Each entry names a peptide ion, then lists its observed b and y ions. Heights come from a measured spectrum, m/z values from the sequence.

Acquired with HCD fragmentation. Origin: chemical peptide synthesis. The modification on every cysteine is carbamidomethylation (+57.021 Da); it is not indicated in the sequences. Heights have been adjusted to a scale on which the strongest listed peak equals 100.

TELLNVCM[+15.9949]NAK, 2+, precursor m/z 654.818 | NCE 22
147.1128 7 y1
218.1499 3 y2
231.0975 68 b2
332.1928 5 y3
344.1816 81 b3
426.6888 4 y7 2+
457.2657 27 b4
479.2282 9 y4
483.2308 7 y8 2+
539.7728 53 y9 2+
571.3086 10 b5
604.2941 3 y10 2+
639.2589 77 y5
670.3770 18 b6
738.3273 34 y6
830.4077 2 b7
852.3702 100 y7
965.4543 47 y8
977.4431 2 b8
1078.5383 32 y9
1091.4860 1 b9
1162.5231 4 b10

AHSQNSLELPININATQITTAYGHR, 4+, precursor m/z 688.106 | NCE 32
175.1190 11 y1
209.1033 9 b2
266.6350 1 y4 2+
296.1353 1 b3
302.1535 2 y5 2+
312.1779 6 y2
313.1381 10 b6 2+
352.6774 2 y6 2+
369.1993 22 y3
369.6801 5 b7 2+
403.2012 5 y7 2+
424.1939 5 b4
434.2014 10 b8 2+
459.7432 2 y8 2+
490.7434 4 b9 2+
523.7725 2 y9 2+
532.2626 24 y4
538.2368 11 b5
539.2698 5 b10 2+
574.2964 5 y10 2+
590.6479 11 y16 3+
603.2997 24 y5
609.8149 3 y11 2+
625.2689 31 b6
666.8364 11 y12 2+
704.3475 32 y6
709.3754 1 b13 2+
723.3784 7 y13 2+
738.3529 23 b7
780.3999 23 y14 2+
805.3951 61 y7
836.9419 6 y15 2+
867.3955 100 b8
885.4683 57 y16 2+
918.4792 29 y8
942.0103 7 y17 2+
980.4796 39 b9
1006.5316 2 y18 2+
1046.5377 20 y9
1147.5854 24 y10
1218.6226 13 y11
1219.6191 8 b23 2+
1332.6655 23 y12
1445.7495 5 y13
1559.7925 5 y14

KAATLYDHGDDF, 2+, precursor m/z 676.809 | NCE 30
166.0863 9 y1
200.1394 20 b2
271.1765 14 b3
281.1132 16 y2
372.2242 7 b4
450.7323 15 b8 2+
453.1616 5 y4
479.2431 15 b9 2+
485.3082 14 b5
536.7565 41 b10 2+
590.2205 36 y5
594.2700 100 b11 2+
648.3715 8 b6
705.2474 25 y6
763.3985 21 b7
868.3108 36 y7
900.4574 17 b8
957.4789 5 b9
981.3948 25 y8
1082.4425 30 y9
1153.4796 54 y10
1224.5167 62 y11

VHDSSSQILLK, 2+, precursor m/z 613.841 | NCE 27
147.1128 8 y1
237.1346 65 b2
260.1969 9 y2
352.1616 14 b3
373.2809 5 y3
427.7038 4 b8 2+
439.1936 3 b4
484.2458 4 b9 2+
486.3650 1 y4
526.2256 1 b5
564.3064 100 y10 2+
701.4556 2 y6
741.3162 4 b7
788.4876 4 y7
854.4003 8 b8
875.5197 15 y8
967.4843 9 b9
990.5466 65 y9
1080.5684 4 b10

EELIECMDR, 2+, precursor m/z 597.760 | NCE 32
175.1190 20 y1
259.0925 34 b2
290.1459 5 y2
372.1765 11 b3
412.1755 2 y6 2+
421.1864 8 y3
581.2170 38 y4
710.2596 100 y5
823.3437 50 y6
936.4277 34 y7
1065.4703 2 y8